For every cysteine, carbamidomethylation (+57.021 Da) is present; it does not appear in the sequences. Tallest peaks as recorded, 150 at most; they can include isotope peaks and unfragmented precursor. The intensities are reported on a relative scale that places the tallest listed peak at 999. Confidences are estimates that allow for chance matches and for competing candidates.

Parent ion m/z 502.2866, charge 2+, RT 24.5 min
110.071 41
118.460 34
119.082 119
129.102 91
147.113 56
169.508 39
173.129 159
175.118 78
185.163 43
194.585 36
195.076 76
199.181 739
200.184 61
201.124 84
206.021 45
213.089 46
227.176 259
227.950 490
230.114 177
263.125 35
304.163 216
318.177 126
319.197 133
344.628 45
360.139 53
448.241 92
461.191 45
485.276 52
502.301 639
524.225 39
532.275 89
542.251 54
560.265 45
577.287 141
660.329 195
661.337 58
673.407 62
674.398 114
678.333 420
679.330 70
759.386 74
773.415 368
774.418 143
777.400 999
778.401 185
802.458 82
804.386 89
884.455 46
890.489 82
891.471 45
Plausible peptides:
- LIVTEETAK: 0.99
Mods: none; Theoretical neutral mass: 1002.5597 Da; Error: -1.1 ppm; Explained intensity: 52%; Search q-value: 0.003; Source protein: Phenylalanine--tRNA ligase beta subunit (FARSB, G5BGY3); Taxon: Heterocephalus glaber
Peak annotations: y1 147.113, y3 319.197, y4 448.241, y5 577.287, y6 678.333, y7 777.400, y8 890.489, b2 227.176, y1-18 129.102, y2-17 201.124, y5-17 560.265, y6-18 660.329, y7-18 759.386, a2 199.181, internal TEE 360.139, internal TEET 461.191, a2 isotope 200.184, y6-18 isotope 661.337, y6 isotope 679.330, y7 isotope 778.401

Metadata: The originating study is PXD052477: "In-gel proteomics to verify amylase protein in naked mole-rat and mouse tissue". Organisms in this study: Mus musculus and Heterocephalus glaber. Sample conditions: extract: in-gel tryptic digest. Protease for the digest: trypsin. Instrument = Orbitrap Exploris 480; fragmentation = HCD.